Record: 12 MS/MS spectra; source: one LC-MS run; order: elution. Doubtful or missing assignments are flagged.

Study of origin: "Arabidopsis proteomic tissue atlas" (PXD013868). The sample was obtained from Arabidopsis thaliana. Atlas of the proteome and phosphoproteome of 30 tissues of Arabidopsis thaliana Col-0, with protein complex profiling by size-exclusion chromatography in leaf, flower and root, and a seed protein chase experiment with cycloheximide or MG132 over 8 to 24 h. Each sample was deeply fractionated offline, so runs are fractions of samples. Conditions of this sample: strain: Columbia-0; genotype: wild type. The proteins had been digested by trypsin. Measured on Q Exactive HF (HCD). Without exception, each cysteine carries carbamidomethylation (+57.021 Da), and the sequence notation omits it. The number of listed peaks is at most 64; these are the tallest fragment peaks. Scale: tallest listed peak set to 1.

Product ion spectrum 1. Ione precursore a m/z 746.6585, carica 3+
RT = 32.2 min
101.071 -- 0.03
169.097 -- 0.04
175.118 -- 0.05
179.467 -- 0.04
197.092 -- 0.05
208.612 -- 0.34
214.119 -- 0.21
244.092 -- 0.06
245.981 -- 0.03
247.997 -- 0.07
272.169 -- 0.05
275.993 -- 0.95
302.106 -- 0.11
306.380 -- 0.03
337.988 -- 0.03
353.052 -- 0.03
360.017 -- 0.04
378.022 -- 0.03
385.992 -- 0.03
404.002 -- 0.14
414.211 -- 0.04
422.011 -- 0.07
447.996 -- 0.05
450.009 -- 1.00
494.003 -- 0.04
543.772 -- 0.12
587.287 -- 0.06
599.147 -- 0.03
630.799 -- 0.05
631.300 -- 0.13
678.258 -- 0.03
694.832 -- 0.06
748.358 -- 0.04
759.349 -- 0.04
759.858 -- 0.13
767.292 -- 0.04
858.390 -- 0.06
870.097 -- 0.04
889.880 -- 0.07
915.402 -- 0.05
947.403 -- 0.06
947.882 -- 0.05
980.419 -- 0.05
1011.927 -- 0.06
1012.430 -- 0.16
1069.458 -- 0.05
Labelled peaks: 101.07 immonium Q | 175.12 y1 | 197.09 b2-NH3 | 214.12 b2 | 543.77 y9^2+ | 587.29 y10^2+ | 630.80 y11^2+ | 631.30 y11^2+ isotope | 694.83 y12^2+ | 759.35 y13^2+ | 759.86 y13^2+ isotope | 889.88 b15^2+ | 915.40 y16-CH4SO^2+ | 947.40 y16^2+ | 1011.93 y17^2+ | 1012.43 y17^2+ isotope
ID: VNEDNM[Oxidation]EQSSPYPDRPGER as its M+2 isotope, probability 99%
Bond coverage: 9 of 18

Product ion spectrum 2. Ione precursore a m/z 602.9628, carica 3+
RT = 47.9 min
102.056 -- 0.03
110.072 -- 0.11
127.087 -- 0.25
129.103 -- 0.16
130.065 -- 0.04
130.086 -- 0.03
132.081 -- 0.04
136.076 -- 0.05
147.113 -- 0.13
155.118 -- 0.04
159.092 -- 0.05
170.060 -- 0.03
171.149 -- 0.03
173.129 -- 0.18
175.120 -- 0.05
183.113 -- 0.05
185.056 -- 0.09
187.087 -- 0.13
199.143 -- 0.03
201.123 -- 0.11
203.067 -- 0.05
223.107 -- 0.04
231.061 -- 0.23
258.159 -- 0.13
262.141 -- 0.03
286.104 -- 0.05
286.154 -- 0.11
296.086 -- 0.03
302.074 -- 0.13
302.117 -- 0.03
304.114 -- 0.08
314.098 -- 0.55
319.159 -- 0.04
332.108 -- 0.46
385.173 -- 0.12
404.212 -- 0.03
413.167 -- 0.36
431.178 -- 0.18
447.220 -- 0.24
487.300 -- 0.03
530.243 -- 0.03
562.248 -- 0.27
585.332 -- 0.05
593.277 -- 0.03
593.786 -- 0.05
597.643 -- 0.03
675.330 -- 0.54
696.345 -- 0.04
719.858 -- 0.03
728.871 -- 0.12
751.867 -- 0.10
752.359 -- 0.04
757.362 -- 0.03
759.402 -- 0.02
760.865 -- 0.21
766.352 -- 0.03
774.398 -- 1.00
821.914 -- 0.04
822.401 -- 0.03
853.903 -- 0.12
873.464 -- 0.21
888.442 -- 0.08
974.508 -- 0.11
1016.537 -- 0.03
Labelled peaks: 102.06 immonium E | 129.10 y1-H2O | 130.09 y1-NH3 | 147.11 y1 | 159.09 immonium W | 258.16 a2 | 286.15 b2 | 404.21 y3 | 696.35 y11^2+ | 728.87 y12-CH4SO^2+ | 751.87 y12-H2O^2+ | 752.36 y12-NH3^2+ | 757.36 b12-NH3^2+ | 759.40 y6 | 760.87 y12^2+ | 853.90 y13^2+ | 888.44 y7 | 1016.54 y8
ID: VWEEM[Oxidation]VKENQLQEK as its M+1 isotope, probability 90%
Bond coverage: 8 of 13

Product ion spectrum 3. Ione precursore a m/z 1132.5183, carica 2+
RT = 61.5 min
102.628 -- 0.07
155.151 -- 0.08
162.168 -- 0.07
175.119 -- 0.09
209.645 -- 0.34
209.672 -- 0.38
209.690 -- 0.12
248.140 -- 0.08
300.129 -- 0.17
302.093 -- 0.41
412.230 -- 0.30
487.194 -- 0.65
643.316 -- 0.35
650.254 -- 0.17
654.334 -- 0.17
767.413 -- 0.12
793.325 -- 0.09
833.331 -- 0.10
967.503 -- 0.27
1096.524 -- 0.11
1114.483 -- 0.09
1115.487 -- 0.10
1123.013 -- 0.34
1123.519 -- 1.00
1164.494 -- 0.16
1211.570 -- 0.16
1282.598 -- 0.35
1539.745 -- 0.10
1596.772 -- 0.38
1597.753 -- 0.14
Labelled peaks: 248.14 a2 | 412.23 y3 | 487.19 b6-NH3 | 650.25 b7-NH3 | 654.33 y5 | 767.41 y6 | 793.33 b9-H2O | 967.50 y8 | 1096.52 y9 | 1123.01 p-H2O^2+ | 1123.52 p-NH3^2+ | 1211.57 y10 | 1282.60 y11 | 1539.75 y14 | 1596.77 y15
ID: QFGGGGYGSGLADEAELNQHQK as its M+1 isotope, probability 75%; else Q[Deamidated]FGGGGYGSGLADEAELNQHQK, probability 15%
Protein: SH3 domain-containing protein 2 (SH3P2, Q8VWF1)
Protein positions: 25-46

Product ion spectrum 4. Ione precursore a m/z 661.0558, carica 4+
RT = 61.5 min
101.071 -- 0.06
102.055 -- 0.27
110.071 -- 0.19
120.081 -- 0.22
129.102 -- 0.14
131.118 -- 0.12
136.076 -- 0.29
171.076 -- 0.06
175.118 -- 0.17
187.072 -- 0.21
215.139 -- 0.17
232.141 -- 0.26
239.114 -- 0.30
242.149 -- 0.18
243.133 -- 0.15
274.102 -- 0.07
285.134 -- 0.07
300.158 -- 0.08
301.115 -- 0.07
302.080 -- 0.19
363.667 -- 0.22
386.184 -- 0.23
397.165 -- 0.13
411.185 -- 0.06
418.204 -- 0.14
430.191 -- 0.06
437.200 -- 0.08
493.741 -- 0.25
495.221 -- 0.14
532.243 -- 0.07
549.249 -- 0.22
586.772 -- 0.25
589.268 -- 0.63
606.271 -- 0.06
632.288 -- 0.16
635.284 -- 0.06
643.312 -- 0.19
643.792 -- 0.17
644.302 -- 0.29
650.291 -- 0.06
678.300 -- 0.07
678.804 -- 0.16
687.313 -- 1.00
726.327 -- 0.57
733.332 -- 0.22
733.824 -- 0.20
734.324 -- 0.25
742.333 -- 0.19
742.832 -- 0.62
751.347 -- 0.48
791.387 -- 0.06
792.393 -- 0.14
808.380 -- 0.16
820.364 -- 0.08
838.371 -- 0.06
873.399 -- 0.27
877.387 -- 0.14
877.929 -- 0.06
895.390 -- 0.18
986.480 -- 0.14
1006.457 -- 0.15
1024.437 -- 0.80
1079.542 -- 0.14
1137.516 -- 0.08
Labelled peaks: 101.07 immonium Q | 102.06 immonium E | 110.07 immonium H | 120.08 immonium F | 136.08 immonium Y | 175.12 y1 | 187.07 int. GE | 215.14 int. EL-CO | 232.14 y2 | 239.11 b2 | 242.15 int. LQ | 243.13 int. EL | 274.10 int. SGE | 285.13 int. HF | 300.16 int. GEL | 301.12 int. NGE | 363.67 y7^2+ | 386.18 b3 | 418.20 y4 | 437.20 y8^2+ | 493.74 y9^2+ | 532.24 y5 | 549.25 b4 | 586.77 y11^2+ | 589.27 y6 | 632.29 b5-H2O | 635.28 y12-NH3^2+ | 643.79 y12^2+ | 650.29 b5 | 678.30 y13-H2O^2+ | 678.80 y13-NH3^2+ | 687.31 y13^2+ | 726.33 y7 | 733.33 b6-H2O | 733.82 b13^2+ | 734.32 b13^2+ isotope | 742.33 y14-H2O^2+ | 742.83 y14-NH3^2+ | 751.35 b6 | 820.36 b7-H2O | 838.37 b7 | 873.40 y8 | 877.39 b8-H2O | 895.39 b8 | 986.48 y9 | 1024.44 b9 | 1137.52 b10
ID: THFYTTSGELQSNGELFHGNGEGR as its M+3 isotope, probability 95%
Bond coverage: 20 of 23
Protein: Nonsense-mediated mRNA decay factor SMG7-like (SMG7L, Q9FZ99)
Protein positions: 523-546

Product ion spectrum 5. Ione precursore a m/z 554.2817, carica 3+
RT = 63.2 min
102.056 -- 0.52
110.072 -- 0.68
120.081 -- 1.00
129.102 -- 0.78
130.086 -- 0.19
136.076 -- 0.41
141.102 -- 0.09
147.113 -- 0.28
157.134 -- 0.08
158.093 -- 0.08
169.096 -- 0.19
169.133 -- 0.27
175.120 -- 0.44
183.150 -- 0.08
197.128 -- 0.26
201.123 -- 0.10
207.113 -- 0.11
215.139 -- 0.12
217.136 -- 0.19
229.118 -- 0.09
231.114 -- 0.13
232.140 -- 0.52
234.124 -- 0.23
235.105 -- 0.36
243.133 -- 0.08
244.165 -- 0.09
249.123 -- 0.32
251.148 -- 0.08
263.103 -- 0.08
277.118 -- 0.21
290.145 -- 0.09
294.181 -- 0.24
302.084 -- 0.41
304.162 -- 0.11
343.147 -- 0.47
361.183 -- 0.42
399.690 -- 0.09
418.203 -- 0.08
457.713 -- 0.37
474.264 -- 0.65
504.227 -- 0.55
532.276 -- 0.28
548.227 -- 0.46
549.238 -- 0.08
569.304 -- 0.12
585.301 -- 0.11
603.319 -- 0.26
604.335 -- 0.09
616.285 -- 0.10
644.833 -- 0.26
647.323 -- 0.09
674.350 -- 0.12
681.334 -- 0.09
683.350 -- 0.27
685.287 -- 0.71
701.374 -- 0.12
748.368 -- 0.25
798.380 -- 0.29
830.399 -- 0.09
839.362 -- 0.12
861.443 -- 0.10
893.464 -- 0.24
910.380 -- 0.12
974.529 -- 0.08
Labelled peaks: 102.06 immonium E | 110.07 immonium H | 158.09 y1-NH3 | 175.12 y1 | 304.16 y2 | 343.15 y5^2+ | 399.69 y6^2+ | 532.28 p-CH4SO^3+ | 548.23 y4 | 647.32 b5 | 685.29 y5 | 748.37 b6 | 798.38 y6 | 861.44 b7 | 893.46 y7-H2O | 974.53 b8
ID: RM[Oxidation]TLETLLHDEER as its M+2 isotope, probability 99%
Bond coverage: 7 of 12

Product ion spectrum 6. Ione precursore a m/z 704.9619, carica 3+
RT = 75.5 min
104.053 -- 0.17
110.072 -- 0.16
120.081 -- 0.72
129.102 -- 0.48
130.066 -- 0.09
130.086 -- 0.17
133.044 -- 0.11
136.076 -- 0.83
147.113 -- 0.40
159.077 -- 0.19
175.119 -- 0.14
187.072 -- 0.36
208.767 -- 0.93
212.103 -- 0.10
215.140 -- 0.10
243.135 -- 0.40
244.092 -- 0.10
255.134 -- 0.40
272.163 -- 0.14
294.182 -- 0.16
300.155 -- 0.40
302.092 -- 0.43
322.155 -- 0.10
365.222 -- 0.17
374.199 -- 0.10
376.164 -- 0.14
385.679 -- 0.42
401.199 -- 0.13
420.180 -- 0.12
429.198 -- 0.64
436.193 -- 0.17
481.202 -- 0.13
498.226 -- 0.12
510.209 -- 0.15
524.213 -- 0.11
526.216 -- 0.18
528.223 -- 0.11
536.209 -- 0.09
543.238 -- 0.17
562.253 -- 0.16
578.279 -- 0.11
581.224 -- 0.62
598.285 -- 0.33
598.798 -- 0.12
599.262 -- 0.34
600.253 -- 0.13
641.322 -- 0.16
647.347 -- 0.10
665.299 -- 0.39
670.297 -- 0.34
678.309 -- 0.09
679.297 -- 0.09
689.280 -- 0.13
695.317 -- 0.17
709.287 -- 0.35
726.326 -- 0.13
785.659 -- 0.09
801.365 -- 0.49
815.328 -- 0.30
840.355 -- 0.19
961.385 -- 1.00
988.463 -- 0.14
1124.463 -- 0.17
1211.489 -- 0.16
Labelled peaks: 104.05 immonium M | 110.07 immonium H | 120.08 immonium F | 129.10 y1-H2O | 130.09 y1-NH3 | 133.04 immonium C(cam) | 136.08 immonium Y | 147.11 y1 | 294.18 y2 | 365.22 y3 | 385.68 b6^2+ | 481.20 y7^2+ | 510.21 b4-H2O | 528.22 b4 | 641.32 y5 | 801.37 y6 | 961.39 y7 | 1124.46 y8 | 1211.49 y9
ID: M[Oxidation]DKHIEMSYCCFEAFK as its M+1 isotope, probability 95%
Bond coverage: 10 of 15

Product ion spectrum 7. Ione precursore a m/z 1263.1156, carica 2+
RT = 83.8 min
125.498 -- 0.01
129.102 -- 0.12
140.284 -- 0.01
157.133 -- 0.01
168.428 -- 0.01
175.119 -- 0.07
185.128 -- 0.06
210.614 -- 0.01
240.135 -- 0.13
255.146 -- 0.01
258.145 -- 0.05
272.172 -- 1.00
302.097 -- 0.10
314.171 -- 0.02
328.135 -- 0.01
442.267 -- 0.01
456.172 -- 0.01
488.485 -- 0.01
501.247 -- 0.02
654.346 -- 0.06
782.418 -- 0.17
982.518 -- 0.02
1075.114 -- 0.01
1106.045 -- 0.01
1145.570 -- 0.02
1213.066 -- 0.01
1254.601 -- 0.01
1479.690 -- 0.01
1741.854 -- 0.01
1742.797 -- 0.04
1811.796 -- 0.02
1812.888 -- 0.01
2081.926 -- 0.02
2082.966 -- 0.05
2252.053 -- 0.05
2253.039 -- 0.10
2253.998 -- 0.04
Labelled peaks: 157.13 a2 | 175.12 y1 | 185.13 b2 | 240.14 int. EK-H2O | 255.15 y2-NH3 | 258.15 int. EK | 272.17 y2 | 314.17 b3 | 442.27 b4 | 456.17 int. PDGGE | 501.25 y4 | 654.35 b6 | 782.42 y7 | 2252.05 b21 | 2253.04 b21 isotope
ID: ALEKPDGGEFGNYYSLPALNDPR as its M+2 isotope, probability 70%; else ALEKPDGGEFGN[Deamidated]YYSLPALNDPR as its M+1 isotope, probability 15%
Protein: Aconitate hydratase 1 (ACO1, Q42560)
Protein positions: 13-35

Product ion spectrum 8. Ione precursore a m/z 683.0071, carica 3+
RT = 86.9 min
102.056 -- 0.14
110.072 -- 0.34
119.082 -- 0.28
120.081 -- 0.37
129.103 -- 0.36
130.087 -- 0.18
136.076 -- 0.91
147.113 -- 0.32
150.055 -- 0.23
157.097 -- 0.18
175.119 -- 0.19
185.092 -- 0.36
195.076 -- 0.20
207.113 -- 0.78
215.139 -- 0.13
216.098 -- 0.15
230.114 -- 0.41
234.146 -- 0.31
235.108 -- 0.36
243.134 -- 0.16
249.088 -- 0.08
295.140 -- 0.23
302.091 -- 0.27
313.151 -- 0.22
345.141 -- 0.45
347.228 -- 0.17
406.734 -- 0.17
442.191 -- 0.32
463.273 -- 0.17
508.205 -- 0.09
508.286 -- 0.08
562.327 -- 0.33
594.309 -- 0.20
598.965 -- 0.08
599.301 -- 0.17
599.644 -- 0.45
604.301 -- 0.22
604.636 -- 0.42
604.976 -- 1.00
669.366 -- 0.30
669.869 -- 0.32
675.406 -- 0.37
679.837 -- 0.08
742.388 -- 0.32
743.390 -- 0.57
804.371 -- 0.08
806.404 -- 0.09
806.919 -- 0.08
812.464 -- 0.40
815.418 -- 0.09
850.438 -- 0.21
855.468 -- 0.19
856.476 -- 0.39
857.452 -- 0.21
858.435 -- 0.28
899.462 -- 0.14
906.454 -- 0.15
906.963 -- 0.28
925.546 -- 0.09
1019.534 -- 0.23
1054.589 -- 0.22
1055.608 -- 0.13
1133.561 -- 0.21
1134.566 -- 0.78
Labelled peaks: 102.06 immonium E | 110.07 immonium H | 129.10 y1-H2O | 130.09 y1-NH3 | 136.08 immonium Y | 147.11 y1 | 207.11 a2 | 234.15 y2 | 235.11 b2 | 295.14 int. PSQ-H2O | 313.15 int. PSQ | 345.14 int. SQE | 347.23 y3 | 406.73 y7^2+ | 442.19 int. PSQE | 463.27 y8^2+ | 562.33 y5 | 604.98 y15^3+ | 675.41 y6 | 806.40 y13-NH3^2+ | 812.46 y7 | 858.44 y14^2+ | 906.96 y15^2+ | 925.55 y8 | 1054.59 y9
ID: YAPSQEW[Dioxidation]VEIHLSQLSK, probability 85%; else another sequence or form, probability 15%
Precursor mass error: -3.1 ppm
Bond coverage: 10 of 16

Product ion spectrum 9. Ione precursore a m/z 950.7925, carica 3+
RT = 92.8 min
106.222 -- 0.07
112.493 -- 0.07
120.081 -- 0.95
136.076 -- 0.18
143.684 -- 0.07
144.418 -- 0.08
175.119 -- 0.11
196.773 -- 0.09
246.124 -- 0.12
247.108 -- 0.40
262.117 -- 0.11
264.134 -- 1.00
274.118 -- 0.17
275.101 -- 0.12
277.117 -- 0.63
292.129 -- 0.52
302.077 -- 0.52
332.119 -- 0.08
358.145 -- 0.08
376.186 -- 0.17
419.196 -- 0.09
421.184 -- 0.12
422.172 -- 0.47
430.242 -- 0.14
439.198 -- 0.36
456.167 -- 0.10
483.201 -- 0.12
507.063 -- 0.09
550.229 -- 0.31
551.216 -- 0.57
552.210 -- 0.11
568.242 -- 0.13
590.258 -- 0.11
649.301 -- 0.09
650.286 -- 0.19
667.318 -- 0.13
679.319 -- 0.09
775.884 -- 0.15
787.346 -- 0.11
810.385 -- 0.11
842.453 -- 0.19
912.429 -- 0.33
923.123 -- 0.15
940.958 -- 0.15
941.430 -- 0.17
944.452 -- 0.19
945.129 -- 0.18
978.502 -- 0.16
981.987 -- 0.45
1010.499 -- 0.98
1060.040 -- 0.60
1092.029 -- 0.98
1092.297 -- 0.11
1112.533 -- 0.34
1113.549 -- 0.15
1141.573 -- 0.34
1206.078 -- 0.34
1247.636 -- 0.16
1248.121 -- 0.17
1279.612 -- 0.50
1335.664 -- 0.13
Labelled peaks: 120.08 immonium F | 136.08 immonium Y | 175.12 y1 | 264.13 a2 | 274.12 b2-H2O | 275.10 b2-NH3 | 277.12 int. FE | 292.13 b2 | 376.19 int. FEV | 421.18 b3-H2O | 422.17 b3-NH3 | 439.20 b3 | 550.23 b4-H2O | 551.22 b4-NH3 | 568.24 b4 | 649.30 b5-H2O | 650.29 b5-NH3 | 667.32 b5 | 775.88 y13^2+ | 842.45 y7 | 944.45 p-H2O^3+ | 978.50 y18-CH4SO^2+ | 981.99 y17^2+ | 1010.50 y18^2+ | 1092.03 y19^2+ | 1141.57 y20^2+ | 1206.08 y21^2+ | 1279.61 y22^2+
ID: QYFEVYGPVTDVAIM[Oxidation]YDQATNRPR as its M+1 isotope, probability 90%
Bond coverage: 9 of 23

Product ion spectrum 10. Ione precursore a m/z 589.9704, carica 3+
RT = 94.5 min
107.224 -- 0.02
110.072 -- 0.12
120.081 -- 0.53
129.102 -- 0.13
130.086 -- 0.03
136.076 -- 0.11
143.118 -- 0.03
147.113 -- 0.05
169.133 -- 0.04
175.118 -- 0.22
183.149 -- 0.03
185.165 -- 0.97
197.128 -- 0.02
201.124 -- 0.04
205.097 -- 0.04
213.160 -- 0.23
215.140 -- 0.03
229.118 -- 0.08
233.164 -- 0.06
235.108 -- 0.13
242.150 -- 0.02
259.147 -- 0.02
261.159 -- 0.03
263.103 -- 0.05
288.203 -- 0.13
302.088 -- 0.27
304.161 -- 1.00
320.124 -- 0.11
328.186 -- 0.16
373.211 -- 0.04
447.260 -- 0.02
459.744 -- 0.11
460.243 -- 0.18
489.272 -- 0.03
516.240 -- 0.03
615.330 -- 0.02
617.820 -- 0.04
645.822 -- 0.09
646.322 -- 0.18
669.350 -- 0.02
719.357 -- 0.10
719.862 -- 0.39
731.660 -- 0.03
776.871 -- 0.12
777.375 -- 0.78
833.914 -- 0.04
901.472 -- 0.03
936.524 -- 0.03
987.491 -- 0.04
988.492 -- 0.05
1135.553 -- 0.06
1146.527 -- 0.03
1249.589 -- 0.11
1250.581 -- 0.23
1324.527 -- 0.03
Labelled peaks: 120.08 immonium F | 175.12 y1 | 185.17 a2 | 201.12 int. LS | 205.10 int. FG | 213.16 b2 | 229.12 int. ID | 235.11 int. DF-CO | 263.10 int. DF | 304.16 y2 | 320.12 int. DFG | 328.19 b3 | 459.74 y7^2+ | 460.24 y7^2+ isotope | 516.24 y4 | 645.82 y11^2+ | 646.32 y11^2+ isotope | 719.36 y12^2+ | 719.86 y12^2+ isotope | 776.87 y13^2+ | 777.38 y13^2+ isotope
ID: VIDFGLSDFVRPDER as its M+3 isotope, probability 99%
Bond coverage: 7 of 14

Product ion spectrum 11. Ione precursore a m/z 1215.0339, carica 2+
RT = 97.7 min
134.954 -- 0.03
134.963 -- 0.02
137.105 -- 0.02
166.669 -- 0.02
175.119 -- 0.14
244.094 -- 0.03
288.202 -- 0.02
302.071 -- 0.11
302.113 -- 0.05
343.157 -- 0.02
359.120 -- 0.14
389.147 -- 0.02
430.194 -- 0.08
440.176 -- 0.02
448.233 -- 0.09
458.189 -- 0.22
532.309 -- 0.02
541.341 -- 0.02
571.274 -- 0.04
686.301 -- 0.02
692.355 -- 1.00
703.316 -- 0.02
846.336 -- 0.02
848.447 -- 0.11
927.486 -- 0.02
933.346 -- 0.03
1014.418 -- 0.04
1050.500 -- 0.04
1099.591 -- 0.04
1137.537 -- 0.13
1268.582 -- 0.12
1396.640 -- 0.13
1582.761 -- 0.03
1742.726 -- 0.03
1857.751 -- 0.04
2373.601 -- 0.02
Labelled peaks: 175.12 y1 | 244.09 b3 | 288.20 y2 | 359.12 b4 | 389.15 int. IDC | 430.19 a5 | 440.18 b5-H2O | 448.23 y3 | 458.19 b5 | 571.27 b6 | 686.30 b7 | 692.36 y5 | 846.34 b8 | 848.45 y7 | 1014.42 b10-H2O | 1050.50 y9 | 1137.54 y10 | 1268.58 y11 | 1396.64 y12
ID: DGADVIDCSVQMSSDGVPFCLR as its M+1 isotope, probability 99%
Bond coverage: 15 of 21

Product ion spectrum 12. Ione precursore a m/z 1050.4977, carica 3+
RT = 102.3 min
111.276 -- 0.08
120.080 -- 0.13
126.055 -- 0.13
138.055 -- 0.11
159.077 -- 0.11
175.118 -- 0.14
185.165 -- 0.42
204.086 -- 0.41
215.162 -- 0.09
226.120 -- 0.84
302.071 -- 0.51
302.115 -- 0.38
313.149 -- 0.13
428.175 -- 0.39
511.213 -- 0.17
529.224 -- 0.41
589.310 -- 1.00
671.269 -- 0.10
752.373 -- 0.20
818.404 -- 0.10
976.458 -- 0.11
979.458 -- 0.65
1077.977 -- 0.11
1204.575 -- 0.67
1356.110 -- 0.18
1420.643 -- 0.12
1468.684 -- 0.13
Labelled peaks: 175.12 y1 | 185.17 a2 | 313.15 int. PQS | 428.18 int. PQSD | 529.22 int. PQSDT | 589.31 y5 | 752.37 y6 | 976.46 y8 | 1077.98 y18^2+ | 1204.58 y21^2+ | 1356.11 y24^2+ | 1468.68 y26^2+
ID: VLPQSDTPGVSILDMCSSWVSHYPPGYR as its M+1 isotope, probability 80%; else VLPQ[Deamidated]SDTPGVSILDMCSSWVSHYPPGYR, probability 10%